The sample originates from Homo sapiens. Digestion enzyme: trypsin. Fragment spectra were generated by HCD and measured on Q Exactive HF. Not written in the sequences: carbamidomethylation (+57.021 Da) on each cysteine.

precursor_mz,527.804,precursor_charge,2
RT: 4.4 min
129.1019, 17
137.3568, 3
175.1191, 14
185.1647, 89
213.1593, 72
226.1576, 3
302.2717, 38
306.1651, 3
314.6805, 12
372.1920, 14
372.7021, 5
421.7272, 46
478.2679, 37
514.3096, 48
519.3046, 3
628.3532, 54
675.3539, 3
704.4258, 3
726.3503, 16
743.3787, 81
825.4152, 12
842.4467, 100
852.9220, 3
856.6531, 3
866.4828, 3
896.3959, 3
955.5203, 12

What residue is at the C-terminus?
R = arginine.

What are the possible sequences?
VLVDNPKNR [99%]

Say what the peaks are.
y7+ 842.4467, a2+ 185.1647, y6+ 743.3787, b2+ 213.1593, y5+ 628.3532, y4+ 514.3096, y7++ 421.7272, y8++ 478.2679, y6-NH3+ 726.3503, y1+ 175.1191, y6++ 372.1920, y7-NH3+ 825.4152, y8+ 955.5203, y5++ 314.6805, y5-NH3++ 306.1651

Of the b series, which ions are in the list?
b2.

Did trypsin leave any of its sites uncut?
1, located after K7.

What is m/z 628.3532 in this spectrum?
At m/z 628.3532 the ion is y5+, which denotes the last 5 residues (NPKNR), charge 1+.